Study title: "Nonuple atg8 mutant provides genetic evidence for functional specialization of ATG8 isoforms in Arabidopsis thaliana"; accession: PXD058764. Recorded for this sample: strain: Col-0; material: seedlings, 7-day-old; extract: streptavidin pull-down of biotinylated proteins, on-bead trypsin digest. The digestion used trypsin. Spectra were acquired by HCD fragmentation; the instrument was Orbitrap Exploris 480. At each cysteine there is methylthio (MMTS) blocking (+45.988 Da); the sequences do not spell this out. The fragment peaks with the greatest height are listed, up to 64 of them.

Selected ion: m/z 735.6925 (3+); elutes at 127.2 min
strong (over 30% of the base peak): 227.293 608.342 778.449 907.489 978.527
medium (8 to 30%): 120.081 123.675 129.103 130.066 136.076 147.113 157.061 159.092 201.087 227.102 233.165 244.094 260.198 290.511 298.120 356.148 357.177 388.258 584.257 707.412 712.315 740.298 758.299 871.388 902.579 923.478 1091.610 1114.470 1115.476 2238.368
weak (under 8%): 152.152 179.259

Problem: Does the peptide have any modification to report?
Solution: No, none.

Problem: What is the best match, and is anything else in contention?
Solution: EWSPEELDQIAEAVGYGALK [99%]

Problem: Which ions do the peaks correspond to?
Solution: 129.10 y1-H2O | 136.08 immonium Y | 147.11 y1 | 159.09 immonium W | 201.09 AE internal | 227.10 PE internal | 244.09 DQ internal | 260.20 y2 | 298.12 b2-H2O | 356.15 PEE internal | 357.18 LDQ internal | 388.26 y4 | 584.26 PEELD internal | 608.34 y6 | 707.41 y7 | 712.32 PEELDQ internal | 740.30 b6-H2O | 758.30 b6 | 778.45 y8 | 871.39 b7 | 907.49 y9 | 978.53 y10 | 1091.61 y11 | 1114.47 b9 | 1115.48 b9 isotope

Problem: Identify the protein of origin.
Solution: Arginine--tRNA ligase, cytoplasmic (At1g66530, Q9C713), residues 426 to 445 (not unique: other genes encoding it, 3).

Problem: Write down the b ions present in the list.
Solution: b6, b7 and b9.